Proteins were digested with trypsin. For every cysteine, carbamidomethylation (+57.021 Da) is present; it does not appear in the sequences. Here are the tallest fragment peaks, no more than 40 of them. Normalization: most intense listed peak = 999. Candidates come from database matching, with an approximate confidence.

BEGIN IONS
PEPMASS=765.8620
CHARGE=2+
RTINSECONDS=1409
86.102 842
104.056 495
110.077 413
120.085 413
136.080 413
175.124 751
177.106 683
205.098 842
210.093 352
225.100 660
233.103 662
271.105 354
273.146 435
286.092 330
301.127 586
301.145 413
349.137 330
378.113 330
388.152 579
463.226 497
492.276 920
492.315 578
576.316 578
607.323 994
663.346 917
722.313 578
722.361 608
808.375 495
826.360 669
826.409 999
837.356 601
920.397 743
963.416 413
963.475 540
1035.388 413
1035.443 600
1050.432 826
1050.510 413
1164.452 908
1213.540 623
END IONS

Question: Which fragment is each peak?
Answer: 175.12 -> y1, 177.11 -> a2, 205.10 -> b2, 463.23 -> y5, 576.32 -> y6, 663.35 -> y7, 826.41 -> y8, 963.48 -> y9, 1050.51 -> y10, 1213.54 -> y11

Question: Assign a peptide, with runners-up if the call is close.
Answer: GFIYSHYSLGGSSR [99%]

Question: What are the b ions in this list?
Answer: b2.

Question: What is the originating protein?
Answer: site-specific DNA-methyltransferase (adenine-specific) (hpyIM, Q9APS1, Helicobacter pylori), residues 117 to 130 (shared; other genes: 16).